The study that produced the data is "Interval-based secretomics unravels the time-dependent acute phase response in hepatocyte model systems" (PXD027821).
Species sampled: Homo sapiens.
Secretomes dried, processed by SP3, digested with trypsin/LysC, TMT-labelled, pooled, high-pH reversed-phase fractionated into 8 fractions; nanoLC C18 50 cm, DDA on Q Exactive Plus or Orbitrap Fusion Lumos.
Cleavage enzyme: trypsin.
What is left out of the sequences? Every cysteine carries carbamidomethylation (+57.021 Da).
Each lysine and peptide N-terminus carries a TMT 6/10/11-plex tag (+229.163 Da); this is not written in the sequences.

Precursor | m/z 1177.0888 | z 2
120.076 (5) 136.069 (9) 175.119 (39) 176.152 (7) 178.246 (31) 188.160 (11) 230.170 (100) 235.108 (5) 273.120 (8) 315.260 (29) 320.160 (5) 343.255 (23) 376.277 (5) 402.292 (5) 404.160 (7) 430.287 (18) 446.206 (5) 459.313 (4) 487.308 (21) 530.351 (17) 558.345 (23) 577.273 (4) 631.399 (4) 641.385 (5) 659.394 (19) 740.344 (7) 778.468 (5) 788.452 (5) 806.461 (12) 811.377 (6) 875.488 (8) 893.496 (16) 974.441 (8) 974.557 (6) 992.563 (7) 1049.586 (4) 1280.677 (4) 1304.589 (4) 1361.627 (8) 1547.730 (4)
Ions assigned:
175.119  y1
230.170  cleaved tag
235.108  internal FS
273.120  y2-17
315.260  a1
320.160  internal ATF
343.255  b1
402.292  a2
404.160  y3-17
430.287  b2
459.313  a3
487.308  b3
530.351  a4
558.345  b4
577.273  y5
631.399  a5
641.385  b5-18
659.394  b5
740.344  y6
778.468  a6
788.452  b6-18
806.461  b6
811.377  y7
875.488  b7-18
893.496  b7
974.441  y8
974.557  b8-18
992.563  b8
1049.586  b9
1280.677  b12
1304.589  y12
1361.627  y13
1547.730  y15
Possible identities:
  ISGATFSVGSGSVYAYGVMDR - 99%
Molecular formula: C101[13C]4H162N25[15N]O33S
Theoretical neutral mass: 2352.1623 Da
Precursor mass error: +0.3 ppm
Matched intensity: 86%